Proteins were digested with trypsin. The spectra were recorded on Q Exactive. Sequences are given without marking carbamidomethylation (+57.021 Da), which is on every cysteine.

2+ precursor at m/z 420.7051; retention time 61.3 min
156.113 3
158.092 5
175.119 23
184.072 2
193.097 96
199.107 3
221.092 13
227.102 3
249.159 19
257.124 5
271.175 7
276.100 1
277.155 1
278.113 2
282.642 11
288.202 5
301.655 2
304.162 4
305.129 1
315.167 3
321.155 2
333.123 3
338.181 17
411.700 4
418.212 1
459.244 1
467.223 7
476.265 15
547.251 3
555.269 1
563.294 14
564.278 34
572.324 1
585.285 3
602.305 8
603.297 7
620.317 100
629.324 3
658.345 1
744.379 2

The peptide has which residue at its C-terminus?
It is arginine (R).

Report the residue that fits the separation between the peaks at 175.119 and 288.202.
The two peaks differ by 113.083; this matches leucine or isoleucine (L/I), residue mass 113.084.

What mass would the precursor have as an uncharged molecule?
Using (m/z − 1.00728) × 2, the mass is 839.396 Da.

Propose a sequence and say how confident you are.
- GYGSGMLR - 0.99

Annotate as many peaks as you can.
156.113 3 ?
158.092 5 y(1)-17
175.119 23 y(1)
184.072 2 ?
193.097 96 a(2)
199.107 3 ?
221.092 13 b(2)
227.102 3 ?
249.159 19 ?
257.124 5 ?
271.175 7 y(2)-17
276.100 1 internal-SGM
277.155 1 ?
278.113 2 b(3)
282.642 11 ?
288.202 5 y(2)
301.655 2 y(6)-18(2+)
304.162 4 ?
305.129 1 ?
315.167 3 ?
321.155 2 ?
333.123 3 internal-GSGM
338.181 17 ?
411.700 4 precursor-18(2+)
418.212 1 ?
459.244 1 ?
467.223 7 ?
476.265 15 y(4)
547.251 3 ?
555.269 1 ?
563.294 14 y(5)
564.278 34 ?
572.324 1 ?
585.285 3 ?
602.305 8 y(6)-18
603.297 7 ?
620.317 100 y(6)
629.324 3 ?
658.345 1 ?
744.379 2 ?

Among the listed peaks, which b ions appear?
b2 and b3.